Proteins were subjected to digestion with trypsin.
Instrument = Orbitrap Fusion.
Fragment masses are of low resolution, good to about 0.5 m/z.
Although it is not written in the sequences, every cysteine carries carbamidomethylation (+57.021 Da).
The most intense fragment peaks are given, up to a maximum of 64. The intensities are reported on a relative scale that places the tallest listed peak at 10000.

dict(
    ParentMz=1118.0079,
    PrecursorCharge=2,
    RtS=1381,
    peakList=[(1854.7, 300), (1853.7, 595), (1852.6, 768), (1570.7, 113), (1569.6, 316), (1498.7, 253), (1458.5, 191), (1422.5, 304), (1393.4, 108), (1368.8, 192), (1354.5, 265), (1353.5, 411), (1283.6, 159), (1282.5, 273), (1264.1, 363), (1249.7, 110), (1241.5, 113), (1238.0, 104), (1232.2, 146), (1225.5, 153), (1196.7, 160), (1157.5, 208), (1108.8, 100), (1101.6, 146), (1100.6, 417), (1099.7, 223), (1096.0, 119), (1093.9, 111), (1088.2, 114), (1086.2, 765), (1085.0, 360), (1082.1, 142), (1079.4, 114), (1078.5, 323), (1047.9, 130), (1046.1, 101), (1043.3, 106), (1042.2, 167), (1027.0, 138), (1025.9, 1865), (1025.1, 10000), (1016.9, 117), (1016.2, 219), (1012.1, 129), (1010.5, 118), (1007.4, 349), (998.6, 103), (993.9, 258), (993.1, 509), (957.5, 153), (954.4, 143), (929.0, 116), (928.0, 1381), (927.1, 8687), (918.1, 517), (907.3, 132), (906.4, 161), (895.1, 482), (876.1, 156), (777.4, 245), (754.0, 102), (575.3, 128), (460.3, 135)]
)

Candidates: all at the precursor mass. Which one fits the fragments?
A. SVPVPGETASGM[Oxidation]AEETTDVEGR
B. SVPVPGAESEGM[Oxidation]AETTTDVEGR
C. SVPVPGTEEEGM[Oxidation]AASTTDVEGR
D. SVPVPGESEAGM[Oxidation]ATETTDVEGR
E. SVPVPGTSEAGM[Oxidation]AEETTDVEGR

Choose D, SVPVPGESEAGM[Oxidation]ATETTDVEGR. Matched b and y ion counts: 9 for A, 14 for B, 8 for C, 16 for D and 8 for E.

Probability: 0.99
Peak labels: y20(2+) 1025.1, y18(2+) 927.1, y18 1852.6, y18 M+1 1853.7, y18-H2O(2+) 918.1, y13 1353.5, y9 1007.4, y10 1078.5, y15 1569.6, y12 1282.5, y13 M+1 1354.5, y7 777.4, b12 1157.5, y8 906.4, y12 M+1 1283.6, y10 M+1 1079.4, y15 M+1 1570.7